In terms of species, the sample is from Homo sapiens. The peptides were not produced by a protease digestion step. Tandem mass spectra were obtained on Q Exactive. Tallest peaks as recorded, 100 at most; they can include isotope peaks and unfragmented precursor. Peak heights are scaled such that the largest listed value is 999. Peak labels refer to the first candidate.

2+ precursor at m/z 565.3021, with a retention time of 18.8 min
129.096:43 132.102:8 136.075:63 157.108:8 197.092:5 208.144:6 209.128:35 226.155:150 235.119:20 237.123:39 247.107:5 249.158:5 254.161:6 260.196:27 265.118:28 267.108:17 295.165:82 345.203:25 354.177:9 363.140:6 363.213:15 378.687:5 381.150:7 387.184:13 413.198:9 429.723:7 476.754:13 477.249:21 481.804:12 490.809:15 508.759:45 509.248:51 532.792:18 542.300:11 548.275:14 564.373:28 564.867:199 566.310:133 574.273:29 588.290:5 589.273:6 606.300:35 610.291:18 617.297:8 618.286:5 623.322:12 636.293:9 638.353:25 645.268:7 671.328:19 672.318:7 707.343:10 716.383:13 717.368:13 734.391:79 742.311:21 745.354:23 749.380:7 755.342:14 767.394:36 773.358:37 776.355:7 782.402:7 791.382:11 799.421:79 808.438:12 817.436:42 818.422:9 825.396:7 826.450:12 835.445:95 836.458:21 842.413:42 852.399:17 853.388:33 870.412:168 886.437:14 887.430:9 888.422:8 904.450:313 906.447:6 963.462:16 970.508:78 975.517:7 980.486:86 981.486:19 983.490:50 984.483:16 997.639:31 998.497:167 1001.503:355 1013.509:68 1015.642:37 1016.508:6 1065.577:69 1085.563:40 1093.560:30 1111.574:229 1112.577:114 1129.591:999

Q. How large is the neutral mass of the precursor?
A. Using (m/z − 1.00728) × 2, the mass is 1128.590 Da.

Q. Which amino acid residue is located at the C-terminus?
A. The residue is leucine or isoleucine (L/I).

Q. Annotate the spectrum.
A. 132.102 is y1 +L; 295.165 is y2 +Y; 638.353 is y5 +NKT; 767.394 is y6 +E; 904.450 is y7 +H; 1001.503 is y8 +P; 226.155 is b2 +KP; 363.213 is b3 +H; 606.300 is b5 +EN; 734.391 is b6 +K; 835.445 is b7 +T; 998.497 is b8 +Y; 749.380 is y6-H2O; 886.437 is y7-H2O; 983.490 is y8-H2O; 208.144 is b2-H2O; 209.128 is b2-NH3; 345.203 is b3-H2O; 588.290 is b5-H2O; 589.273 is b5-NH3; 716.383 is b6-H2O; 717.368 is b6-NH3; 817.436 is b7-H2O; 818.422 is b7-NH3; 980.486 is b8-H2O; 970.508 is a8; 1129.591 is parent; 363.140 is HEN-H2O internal; 381.150 is HEN internal; 509.248 is HENK internal; 707.343 is PHENKT internal; 136.075 is imm(Y); 981.486 is b8-H2O isotope

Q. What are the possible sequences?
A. KPHENKTYL (prob. 99%)

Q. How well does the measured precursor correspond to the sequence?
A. Since the calculated m/z is 565.3037, the error works out to -2.8 ppm.

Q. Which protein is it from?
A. Integrin alpha-4 (ITGA4, P13612), residues 641 to 649.

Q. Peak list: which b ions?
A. b2, b3, b5, b6, b7 and b8.